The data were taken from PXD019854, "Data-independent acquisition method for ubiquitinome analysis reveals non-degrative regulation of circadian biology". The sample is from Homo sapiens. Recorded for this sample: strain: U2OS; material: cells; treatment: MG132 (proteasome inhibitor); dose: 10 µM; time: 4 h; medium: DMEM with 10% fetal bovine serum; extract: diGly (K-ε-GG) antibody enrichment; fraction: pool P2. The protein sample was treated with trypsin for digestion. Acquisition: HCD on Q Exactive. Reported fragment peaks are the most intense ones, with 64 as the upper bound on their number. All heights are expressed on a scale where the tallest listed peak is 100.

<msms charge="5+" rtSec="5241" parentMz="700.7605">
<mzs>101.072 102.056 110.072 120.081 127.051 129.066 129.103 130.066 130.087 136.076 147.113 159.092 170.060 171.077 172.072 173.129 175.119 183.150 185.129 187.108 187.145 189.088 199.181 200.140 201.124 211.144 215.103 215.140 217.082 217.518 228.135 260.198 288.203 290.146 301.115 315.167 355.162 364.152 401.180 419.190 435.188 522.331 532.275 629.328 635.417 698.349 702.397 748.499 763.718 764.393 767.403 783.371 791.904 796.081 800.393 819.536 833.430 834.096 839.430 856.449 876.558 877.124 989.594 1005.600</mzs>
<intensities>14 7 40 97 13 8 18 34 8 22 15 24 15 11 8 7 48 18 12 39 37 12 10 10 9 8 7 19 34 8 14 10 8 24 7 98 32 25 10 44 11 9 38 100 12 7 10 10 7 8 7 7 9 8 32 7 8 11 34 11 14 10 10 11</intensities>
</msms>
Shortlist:
- TDFAQK(+114.04)LASALAHNPNSGLHTINLAGNPLEDR (prob. 90%)
PTMs: a diglycine remnant of ubiquitin on K6; Calculated monoisotopic mass: 3498.7604 Da; Precursor mass error: +1.6 ppm; Matched intensity: 65%; Bonds covered: 13 of 31; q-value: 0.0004; Observed mass: 3498.766 Da
Explained peaks:
ion	m/z
y1	175.119
y2	290.146
y3	419.190
y4	532.275
y5	629.328
y5^2	315.167
y7	800.393
b2	217.082
b3	364.152
b4	435.188
b14^2	791.904
b21^3	763.718
b23^3	839.430
b24^3	877.124
y3-18	401.180
y7-17	783.371
a2	189.088
AG internal	129.066
GN internal	172.072
PL-28 internal	183.150
LA internal	185.129
TI-28 internal	187.145
IN-28 internal	200.140
PL internal	211.144
TI internal	215.140
IN internal	228.135
immonium Q	101.072
immonium E	102.056
immonium H	110.072
immonium F	120.081
Probable co-eluting peptide: DKDDELSFM(+15.99)EGAIIYVIK, 3+, precursor 701.35. Ions: y1 147.113, y2 260.198, y4 522.331, y5 635.417, y6 748.499, y7 819.536, y8 876.558, y9 1005.600